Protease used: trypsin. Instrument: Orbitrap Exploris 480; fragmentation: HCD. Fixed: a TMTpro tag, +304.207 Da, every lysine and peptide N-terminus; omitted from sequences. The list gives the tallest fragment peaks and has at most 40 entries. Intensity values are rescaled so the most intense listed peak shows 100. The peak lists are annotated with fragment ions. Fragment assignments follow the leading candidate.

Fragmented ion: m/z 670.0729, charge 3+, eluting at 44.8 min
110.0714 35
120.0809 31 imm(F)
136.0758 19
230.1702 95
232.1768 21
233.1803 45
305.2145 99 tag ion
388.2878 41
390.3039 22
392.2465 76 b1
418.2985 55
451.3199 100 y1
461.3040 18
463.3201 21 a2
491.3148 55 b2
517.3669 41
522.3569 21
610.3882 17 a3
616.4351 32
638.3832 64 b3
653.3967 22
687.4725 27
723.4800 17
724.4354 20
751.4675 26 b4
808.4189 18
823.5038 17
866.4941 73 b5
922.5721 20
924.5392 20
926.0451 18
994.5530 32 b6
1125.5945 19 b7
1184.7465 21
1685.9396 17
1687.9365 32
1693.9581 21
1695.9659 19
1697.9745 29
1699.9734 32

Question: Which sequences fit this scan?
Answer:
1. SVFLDQMKK | 99%